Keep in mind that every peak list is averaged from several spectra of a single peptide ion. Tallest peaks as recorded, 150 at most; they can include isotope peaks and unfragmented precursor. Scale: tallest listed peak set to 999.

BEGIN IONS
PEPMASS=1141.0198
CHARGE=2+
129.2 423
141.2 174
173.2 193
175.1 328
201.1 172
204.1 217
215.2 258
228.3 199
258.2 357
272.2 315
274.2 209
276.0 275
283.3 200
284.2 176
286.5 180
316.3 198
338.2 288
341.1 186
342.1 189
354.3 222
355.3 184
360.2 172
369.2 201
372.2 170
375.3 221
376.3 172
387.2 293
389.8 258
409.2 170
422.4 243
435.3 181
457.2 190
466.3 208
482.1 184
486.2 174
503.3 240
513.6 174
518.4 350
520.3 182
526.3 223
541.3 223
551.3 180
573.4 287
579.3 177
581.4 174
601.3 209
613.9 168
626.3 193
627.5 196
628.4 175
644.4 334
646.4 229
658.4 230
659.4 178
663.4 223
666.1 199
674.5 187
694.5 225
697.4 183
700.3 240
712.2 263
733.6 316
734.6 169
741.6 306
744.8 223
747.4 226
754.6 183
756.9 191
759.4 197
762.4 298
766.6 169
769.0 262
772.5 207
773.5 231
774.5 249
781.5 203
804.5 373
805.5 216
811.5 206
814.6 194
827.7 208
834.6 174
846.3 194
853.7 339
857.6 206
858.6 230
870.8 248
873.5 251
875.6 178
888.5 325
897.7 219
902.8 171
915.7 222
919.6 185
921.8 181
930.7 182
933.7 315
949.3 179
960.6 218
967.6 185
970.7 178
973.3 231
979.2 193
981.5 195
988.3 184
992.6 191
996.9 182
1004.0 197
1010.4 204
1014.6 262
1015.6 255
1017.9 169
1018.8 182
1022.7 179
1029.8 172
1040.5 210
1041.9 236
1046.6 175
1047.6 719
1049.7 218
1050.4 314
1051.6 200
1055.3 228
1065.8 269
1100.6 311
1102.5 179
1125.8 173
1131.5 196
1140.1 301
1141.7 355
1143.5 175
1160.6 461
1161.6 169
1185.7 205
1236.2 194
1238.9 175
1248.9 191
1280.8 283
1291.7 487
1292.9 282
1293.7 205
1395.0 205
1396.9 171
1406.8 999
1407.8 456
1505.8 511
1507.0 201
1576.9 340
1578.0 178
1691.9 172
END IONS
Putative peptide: LNM[+15.9949]QSDAVDMLNEASQLEEK
Probability correct: 99%
PTMs: oxidation on M3
Chemical formula: C92H153N25O38S2
Cleavages seen: 15 of 19
Residues whose order the peaks leave open: L1-N2, L17-K20
Interpreted peaks: 518.4 y4, 646.4 y5, 733.6 y6, 804.5 y7, 933.7 y8, 1047.6 y9, 1160.6 y10, 1291.7 y11, 1406.8 y12, 1505.8 y13, 1576.9 y14, 1691.9 y15, 228.3 b2, 375.3 b3, 503.3 b4, 875.6 b8, 129.2 y1-H2O, 573.4 b5-NH3, 759.4 b7-NH3, 734.6 y6 M+1, 805.5 y7 M+1, 1161.6 y10 M+1, 1407.8 y12 M+1, 1507.0 y13 M+1, 1578.0 y14 M+1

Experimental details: Species of origin: Zea mays. Fragmentation by HCD. Fragment masses are of low resolution, good to about 0.5 m/z.